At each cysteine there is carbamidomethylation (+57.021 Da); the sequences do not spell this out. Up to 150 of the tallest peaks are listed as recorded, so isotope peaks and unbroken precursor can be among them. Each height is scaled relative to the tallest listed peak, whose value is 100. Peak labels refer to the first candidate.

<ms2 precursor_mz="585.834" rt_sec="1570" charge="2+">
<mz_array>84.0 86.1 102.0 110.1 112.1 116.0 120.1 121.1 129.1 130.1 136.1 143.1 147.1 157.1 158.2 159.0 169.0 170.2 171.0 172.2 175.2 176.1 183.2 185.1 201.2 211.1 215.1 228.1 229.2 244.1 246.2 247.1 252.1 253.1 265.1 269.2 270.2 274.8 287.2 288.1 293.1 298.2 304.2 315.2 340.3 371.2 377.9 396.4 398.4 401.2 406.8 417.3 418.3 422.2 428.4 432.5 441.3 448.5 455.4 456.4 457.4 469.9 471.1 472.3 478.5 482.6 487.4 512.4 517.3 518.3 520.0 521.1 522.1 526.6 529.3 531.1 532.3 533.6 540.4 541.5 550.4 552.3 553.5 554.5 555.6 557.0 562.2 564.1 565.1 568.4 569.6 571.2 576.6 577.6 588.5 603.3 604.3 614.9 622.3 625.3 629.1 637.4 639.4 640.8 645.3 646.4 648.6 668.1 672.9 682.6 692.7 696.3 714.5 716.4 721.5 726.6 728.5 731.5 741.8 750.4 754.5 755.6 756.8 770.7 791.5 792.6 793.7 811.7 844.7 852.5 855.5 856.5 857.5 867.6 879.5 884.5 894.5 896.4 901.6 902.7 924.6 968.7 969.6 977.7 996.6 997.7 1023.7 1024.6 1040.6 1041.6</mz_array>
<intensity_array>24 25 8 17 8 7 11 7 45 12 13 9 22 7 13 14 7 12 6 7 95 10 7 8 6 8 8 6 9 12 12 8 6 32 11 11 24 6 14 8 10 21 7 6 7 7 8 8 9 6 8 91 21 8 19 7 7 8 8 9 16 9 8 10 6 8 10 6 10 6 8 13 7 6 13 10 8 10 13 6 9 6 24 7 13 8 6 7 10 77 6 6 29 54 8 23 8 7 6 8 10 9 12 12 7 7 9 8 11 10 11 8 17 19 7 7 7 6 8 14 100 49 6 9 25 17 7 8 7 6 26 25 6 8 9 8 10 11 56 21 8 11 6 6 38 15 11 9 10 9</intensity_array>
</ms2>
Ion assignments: 754.5: b7, 175.2: y1, 417.3: y3, 568.4: b5, 901.6: y8, 755.6: b7 M+1, 996.6: b9, 253.1: b2-NH3, 270.2: b2, 603.3: y5, 902.7: y8 M+1, 418.3: y3 M+1, 716.4: y6, 997.7: b9 M+1, 287.2: y2-NH3, 158.2: y1-NH3, 529.3: y9++, 639.4: b6, 1040.6: y9-NH3, 550.4: b5-H2O, 532.3: y4, 604.3: y5 M+1, 884.5: y8-NH3, 867.6: b8, 455.4: b4, 304.2: y2, 157.1: y1-H2O, 569.6: b5 M+1, 622.3: b6-NH3
Peptide: LRGQLADLER
Match probability: 0.99
Mods: none
Formula: C49H87N17O16
Matched intensity: 38%
Backbone bonds with an ion: 8 of 9
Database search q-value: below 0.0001
Protein match: Uncharacterized protein (TGME49_244470, S8GFE9)
Protein positions: 2055-2064
Organism: Toxoplasma gondii
Measured neutral mass: 1169.653 Da

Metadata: Sample from Toxoplasma gondii. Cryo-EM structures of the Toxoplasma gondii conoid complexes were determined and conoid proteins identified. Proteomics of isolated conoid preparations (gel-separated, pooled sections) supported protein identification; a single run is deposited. Cleavage enzyme: trypsin. MS instrument: Orbitrap Eclipse. MS2 resolution: low (0.5 m/z tolerance).